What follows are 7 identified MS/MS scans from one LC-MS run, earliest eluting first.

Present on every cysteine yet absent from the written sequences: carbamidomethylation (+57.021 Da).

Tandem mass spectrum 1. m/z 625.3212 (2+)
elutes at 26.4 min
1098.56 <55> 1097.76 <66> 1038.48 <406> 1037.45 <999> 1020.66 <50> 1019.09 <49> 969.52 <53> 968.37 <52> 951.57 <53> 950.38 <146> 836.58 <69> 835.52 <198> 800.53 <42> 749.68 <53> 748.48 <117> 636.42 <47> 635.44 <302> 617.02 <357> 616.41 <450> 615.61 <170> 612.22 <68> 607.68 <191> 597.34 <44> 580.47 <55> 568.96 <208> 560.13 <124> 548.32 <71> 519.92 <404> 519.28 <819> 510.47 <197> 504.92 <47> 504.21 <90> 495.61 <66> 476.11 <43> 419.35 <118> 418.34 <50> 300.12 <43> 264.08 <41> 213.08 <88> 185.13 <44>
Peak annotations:
185.13  a(2)
213.08  b(2)
300.12  b(3)
418.34  y(7)(2+)
419.35  y(3)
510.47  y(9)-H2O(2+)
519.28  y(9)(2+)
548.32  y(4)
560.13  y(10)-H2O(2+)
568.96  y(10)(2+)
597.34  b(6)-H2O
615.61  b(6)
616.41  precursor-H2O(2+)
635.44  y(5)
636.42  y(5) M+1
748.48  y(6)
835.52  y(7)
836.58  y(7) M+1
950.38  y(8)
951.57  y(8) M+1
968.37  b(9)
1020.66  y(9)-NH3
1037.45  y(9)
1038.48  y(9) M+1
1097.76  b(10)
Top candidate: LVSDSLSEHEK[Label:13C(6)]
Assignment confidence: very strong
Next best: none found
Mods: a heavy SILAC label on K11; Formula: C46[13C]6H86N14O21; Calculated mass: 1248.6293 Da; Cleavages seen: 10 of 10; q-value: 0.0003; Neutral mass: 1248.628 Da

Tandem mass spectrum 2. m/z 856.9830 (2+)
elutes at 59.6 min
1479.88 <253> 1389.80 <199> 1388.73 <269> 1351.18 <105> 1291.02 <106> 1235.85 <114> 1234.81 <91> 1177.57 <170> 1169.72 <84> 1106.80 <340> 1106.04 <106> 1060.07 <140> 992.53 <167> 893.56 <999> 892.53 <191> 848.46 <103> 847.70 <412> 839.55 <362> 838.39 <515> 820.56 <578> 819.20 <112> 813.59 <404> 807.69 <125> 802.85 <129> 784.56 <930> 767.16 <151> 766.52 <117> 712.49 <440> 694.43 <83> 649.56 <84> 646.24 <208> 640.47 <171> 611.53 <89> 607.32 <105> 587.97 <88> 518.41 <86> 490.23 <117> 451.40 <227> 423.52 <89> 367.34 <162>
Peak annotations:
423.52  y(4)
518.41  y(5)-H2O
607.32  b(5)
649.56  y(6)
807.69  y(14)(2+)
820.56  b(7)
847.70  precursor-H2O(2+)
893.56  y(8)
992.53  y(9)
1106.80  y(10)
1177.57  b(10)
1235.85  y(11)
1479.88  y(13)
Top candidate: VK[Label:13C(6)]EDENVPFLLVGNK[Label:13C(6)]
Assignment confidence: very strong
Next best: none found
Mods: a heavy SILAC label on K2 and a heavy SILAC label on K15; Formula: C65[13C]12H125N19O24; Calculated mass: 1711.9547 Da; Cleavages seen: 9 of 14; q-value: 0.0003; Neutral mass: 1711.951 Da

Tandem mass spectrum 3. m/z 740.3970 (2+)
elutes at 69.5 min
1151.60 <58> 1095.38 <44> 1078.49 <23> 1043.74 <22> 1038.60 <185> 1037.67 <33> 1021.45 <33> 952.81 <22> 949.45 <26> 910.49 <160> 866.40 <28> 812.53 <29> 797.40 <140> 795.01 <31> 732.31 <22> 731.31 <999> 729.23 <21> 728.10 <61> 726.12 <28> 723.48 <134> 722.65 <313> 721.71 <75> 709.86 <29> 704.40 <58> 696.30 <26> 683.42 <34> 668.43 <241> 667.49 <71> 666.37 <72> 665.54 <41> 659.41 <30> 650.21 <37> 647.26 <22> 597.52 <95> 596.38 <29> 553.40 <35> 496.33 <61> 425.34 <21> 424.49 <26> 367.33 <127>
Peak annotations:
367.33  y(2)
496.33  y(3)
553.40  b(5)-NH3
597.52  y(4)
665.54  b(6)-H2O
666.37  b(6)-NH3
668.43  y(5)
683.42  b(6)
731.31  precursor-H2O(2+)
797.40  y(6)
812.53  b(7)
910.49  y(7)
1038.60  y(8)
1151.60  y(9)
Top candidate: QSLIQLEATEWR[Label:13C(6)]
Assignment confidence: very strong
Next best: none found
Mods: a heavy SILAC label on R12; Formula: C59[13C]6H104N18O21; Calculated mass: 1478.7825 Da; Cleavages seen: 8 of 11; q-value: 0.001; Neutral mass: 1478.779 Da

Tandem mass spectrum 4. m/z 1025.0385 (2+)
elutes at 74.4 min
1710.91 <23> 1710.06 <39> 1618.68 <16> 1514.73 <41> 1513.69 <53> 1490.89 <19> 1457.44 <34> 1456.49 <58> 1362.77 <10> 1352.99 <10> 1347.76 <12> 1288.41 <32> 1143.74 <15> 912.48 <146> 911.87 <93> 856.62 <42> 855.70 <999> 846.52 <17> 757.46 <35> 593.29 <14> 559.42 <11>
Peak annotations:
593.29  b(6)
757.46  y(14)(2+)
855.70  y(16)(2+)
911.87  y(17)(2+)
1288.41  y(11)
1456.49  y(13)
1457.44  y(13) M+1
1490.89  b(15)
1513.69  y(14)
1514.73  y(14) M+1
Top candidate: LILPVGPAGGNQMLEQYDK[Label:13C(6)]
Assignment confidence: strong
Next best: none found
Mods: a heavy SILAC label on K19; Formula: C85[13C]6H147N23O28S; Calculated mass: 2048.0708 Da; Cleavages seen: 6 of 18; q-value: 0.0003; Neutral mass: 2048.062 Da

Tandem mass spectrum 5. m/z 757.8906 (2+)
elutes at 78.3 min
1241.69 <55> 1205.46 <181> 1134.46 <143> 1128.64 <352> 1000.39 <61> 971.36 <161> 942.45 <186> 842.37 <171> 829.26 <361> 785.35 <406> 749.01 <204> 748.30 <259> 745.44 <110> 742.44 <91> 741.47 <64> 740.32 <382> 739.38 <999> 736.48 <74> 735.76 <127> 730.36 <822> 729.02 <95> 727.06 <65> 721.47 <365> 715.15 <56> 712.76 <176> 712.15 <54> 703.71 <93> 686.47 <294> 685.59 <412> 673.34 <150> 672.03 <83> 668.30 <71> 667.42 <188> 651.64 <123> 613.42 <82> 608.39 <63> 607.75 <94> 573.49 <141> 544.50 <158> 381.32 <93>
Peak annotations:
381.32  y(3)
673.34  y(5)
712.15  y(6)-H2O
730.36  y(6)
749.01  precursor-H2O(2+)
785.35  b(7)
829.26  y(7)
842.37  b(8)
942.45  y(8)
971.36  b(9)
1128.64  y(9)
1134.46  b(10)
1205.46  b(11)
1241.69  y(10)
Top candidate: AAMIWIVGEYAER[Label:13C(6)]
Assignment confidence: very strong
Next best: none found
Mods: a heavy SILAC label on R13; Formula: C63[13C]6H105N17O19S; Calculated mass: 1513.7695 Da; Cleavages seen: 9 of 12; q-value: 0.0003; Neutral mass: 1513.767 Da

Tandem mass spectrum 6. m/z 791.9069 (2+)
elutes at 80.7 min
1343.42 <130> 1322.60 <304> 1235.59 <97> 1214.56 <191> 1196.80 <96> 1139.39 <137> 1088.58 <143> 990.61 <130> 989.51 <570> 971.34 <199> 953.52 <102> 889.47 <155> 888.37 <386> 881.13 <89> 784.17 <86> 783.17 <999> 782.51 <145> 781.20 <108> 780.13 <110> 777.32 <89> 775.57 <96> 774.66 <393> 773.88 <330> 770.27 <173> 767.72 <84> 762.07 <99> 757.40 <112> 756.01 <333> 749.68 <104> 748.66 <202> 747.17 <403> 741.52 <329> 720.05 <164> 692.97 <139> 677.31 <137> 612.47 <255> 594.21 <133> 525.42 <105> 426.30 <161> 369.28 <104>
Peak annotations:
369.28  y(3)
426.30  y(4)
525.42  y(5)
594.21  b(5)
612.47  y(6)
677.31  b(6)-H2O
741.52  y(7)
783.17  precursor-H2O(2+)
888.37  y(8)
889.47  y(8) M+1
953.52  b(8)-H2O
971.34  b(8)
989.51  y(9)
990.61  y(9) M+1
1088.58  y(10)
1139.39  b(10)-H2O
1214.56  b(11)
1235.59  y(11)
1322.60  y(12)
1343.42  b(12)
Top candidate: LFSFVTFESVGESK[Label:13C(6)]
Assignment confidence: very strong
Next best: none found
Mods: a heavy SILAC label on K14; Formula: C68[13C]6H109N15O23; Calculated mass: 1581.8022 Da; Cleavages seen: 11 of 13; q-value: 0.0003; Neutral mass: 1581.799 Da

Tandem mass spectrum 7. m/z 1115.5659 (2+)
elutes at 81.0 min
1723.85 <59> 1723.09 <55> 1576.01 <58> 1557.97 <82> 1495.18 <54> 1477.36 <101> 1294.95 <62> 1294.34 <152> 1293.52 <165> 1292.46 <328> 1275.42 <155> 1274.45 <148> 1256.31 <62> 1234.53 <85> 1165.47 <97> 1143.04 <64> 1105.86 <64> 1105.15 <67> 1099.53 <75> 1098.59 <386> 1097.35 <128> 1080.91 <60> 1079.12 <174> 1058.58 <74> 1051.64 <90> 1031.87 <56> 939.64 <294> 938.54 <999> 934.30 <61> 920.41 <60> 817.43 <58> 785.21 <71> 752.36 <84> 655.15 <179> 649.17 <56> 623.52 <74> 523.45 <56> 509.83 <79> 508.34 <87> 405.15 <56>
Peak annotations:
405.15  a(4)
508.34  y(5)
655.15  y(6)
920.41  y(9)-H2O
938.54  y(9)
939.64  y(9) M+1
1051.64  y(10)
1165.47  y(11)
1274.45  b(12)-H2O
1275.42  b(12)-NH3
1292.46  b(12)
1293.52  b(12) M+1
Top candidate: FTALSSESIENLPSVFGSNPK[Label:13C(6)]
Assignment confidence: strong
Next best: none found
Mods: a heavy SILAC label on K21; Formula: C93[13C]6H154N24O34; Calculated mass: 2229.1261 Da; Cleavages seen: 5 of 20; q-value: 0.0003; Neutral mass: 2229.117 Da

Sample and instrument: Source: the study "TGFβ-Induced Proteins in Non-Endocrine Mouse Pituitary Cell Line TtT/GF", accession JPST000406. The sample material stems from Mus musculus. Protein digestion was performed with trypsin. MS used: LTQ Orbitrap. Fragment tolerance: 0.5 m/z.